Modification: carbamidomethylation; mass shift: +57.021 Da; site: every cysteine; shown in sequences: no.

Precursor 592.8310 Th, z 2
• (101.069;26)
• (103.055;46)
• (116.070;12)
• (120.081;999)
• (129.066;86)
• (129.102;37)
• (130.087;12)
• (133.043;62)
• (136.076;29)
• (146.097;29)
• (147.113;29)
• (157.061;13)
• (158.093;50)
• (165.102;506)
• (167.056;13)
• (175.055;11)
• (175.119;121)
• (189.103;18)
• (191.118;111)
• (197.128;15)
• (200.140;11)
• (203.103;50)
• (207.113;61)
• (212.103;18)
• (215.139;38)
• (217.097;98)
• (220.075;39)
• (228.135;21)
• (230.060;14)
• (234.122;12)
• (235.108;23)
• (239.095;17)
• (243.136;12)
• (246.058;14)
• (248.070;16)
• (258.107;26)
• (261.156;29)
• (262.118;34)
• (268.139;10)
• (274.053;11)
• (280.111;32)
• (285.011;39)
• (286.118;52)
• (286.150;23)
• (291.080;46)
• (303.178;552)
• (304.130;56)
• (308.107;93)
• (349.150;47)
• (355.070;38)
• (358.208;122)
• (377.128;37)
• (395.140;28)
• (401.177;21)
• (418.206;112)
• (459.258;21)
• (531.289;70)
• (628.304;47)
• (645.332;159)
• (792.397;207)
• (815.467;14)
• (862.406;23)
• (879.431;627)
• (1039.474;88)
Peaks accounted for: y1 = 147.11, y2 = 261.16, y3 = 358.21, y4 = 459.26, b2 = 129.07, b3 = 258.11, y1-H2O = 129.10, y1-NH3 = 130.09, a2 = 101.07
ID: GAEIEILTPNK
How sure: 90%
Mods: none
Calculated mass: 1183.6449 Da
Error: +2.2 ppm
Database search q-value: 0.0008
From protein: DUF4139 domain-containing protein (TPE_0016, S6A7Q9)
Location: 123-133
Neutral mass: 1183.647 Da
Residues whose order the peaks leave open: G1-A2, I4-L7
Likely interfering peptide: FCSFNIDGAR, charge 2, m/z 593.77; its peaks: y1 = 175.12, y3 = 303.18, b2 = 308.11, b3 = 395.14, y4 = 418.21, y5 = 531.29, y6 = 645.33, y7 = 792.40, y8 = 879.43

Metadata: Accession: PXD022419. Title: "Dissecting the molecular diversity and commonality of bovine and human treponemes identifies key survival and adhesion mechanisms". Experimental condition: organism: Treponema pedis; material: cell pellet. Digestion was done with trypsin. The experiment used Q Exactive as its mass spectrometer.